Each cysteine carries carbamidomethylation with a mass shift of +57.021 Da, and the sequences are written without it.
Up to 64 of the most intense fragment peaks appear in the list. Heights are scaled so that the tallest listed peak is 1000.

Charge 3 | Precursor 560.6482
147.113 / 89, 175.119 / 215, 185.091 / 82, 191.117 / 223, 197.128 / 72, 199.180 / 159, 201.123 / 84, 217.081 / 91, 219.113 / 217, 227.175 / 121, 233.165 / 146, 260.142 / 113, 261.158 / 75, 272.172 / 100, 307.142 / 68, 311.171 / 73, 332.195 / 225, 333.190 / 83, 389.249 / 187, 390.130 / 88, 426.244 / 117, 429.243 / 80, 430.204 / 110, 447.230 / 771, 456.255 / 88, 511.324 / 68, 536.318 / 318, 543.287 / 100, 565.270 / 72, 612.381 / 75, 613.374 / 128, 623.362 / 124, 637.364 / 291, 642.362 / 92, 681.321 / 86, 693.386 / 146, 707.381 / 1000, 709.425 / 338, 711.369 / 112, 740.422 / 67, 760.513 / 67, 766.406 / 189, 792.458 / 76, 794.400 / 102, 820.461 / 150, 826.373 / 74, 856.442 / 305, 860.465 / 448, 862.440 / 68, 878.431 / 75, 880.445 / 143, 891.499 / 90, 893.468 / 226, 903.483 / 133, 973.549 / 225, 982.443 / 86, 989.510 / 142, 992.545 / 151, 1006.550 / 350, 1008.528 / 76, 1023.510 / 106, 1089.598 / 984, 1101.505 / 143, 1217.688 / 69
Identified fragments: 175.119 y1; 191.117 a2; 219.113 b2; 233.165 int. IF-CO; 260.142 int. MK; 261.158 int. IF; 332.195 b3; 333.190 y3; 430.204 y4-NH3; 447.230 y4; 543.287 y5-NH3; 707.381 y6; 820.461 y7; 860.465 b8; 891.499 y8; 973.549 b9; 992.545 y9; 1089.598 y10; 1217.688 y11
Possible sequences: {"FALMKPTAIFINTGR": "99%"}
Mods: none
Elemental formula: C78H126N20O19S
Precursor error: -0.1 ppm
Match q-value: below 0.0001
Protein match: Glyoxylate reductase/hydroxypyruvate reductase (g.21840, A0A1B6G5C5)

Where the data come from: Experimental condition: organism: Cuerna striata; material: spermatostyles (pooled from several males); extract: SDS-PAGE gel slice, in-gel tryptic digest; fraction: gel slice 4. Enzymatic digestion was performed using trypsin. Instrument for these spectra: Orbitrap Fusion Lumos.